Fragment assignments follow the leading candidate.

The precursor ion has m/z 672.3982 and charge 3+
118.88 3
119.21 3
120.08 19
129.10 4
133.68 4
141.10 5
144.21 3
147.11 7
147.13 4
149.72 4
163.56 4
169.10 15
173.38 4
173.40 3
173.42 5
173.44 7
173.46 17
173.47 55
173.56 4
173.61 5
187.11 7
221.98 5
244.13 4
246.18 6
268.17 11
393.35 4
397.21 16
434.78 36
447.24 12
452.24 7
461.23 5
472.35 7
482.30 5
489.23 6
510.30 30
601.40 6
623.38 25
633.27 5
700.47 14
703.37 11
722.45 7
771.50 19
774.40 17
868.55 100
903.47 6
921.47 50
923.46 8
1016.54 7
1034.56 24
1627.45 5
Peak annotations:
868.55 y8
921.47 b9
434.78 y8^2+
510.30 internal PAVEL
623.38 internal PAVELI
1034.56 b10
120.08 immonium F
771.50 y7
774.40 b8
397.21 internal PAVE
169.10 internal PA
700.47 y6
703.37 b7
268.17 internal PAV
472.35 y4
1016.54 b10-18
452.24 b9-18^2+
147.11 y1
489.23 b5
903.47 b9-18
246.18 y2
601.40 y5
461.23 b9^2+
141.10 internal PA-28
129.10 y1-18
244.13 internal GK(cm)
Suggested sequence: TGSGK(cm)TLAFLIPAVELIVK (confidence 70%); or other (confidence 30%)

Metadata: Taxon: Homo sapiens. Recorded for this sample: material: immortalized podocytes, streptavidin pulldown. enzyme=trypsin. What were the spectra measured on? Orbitrap Fusion.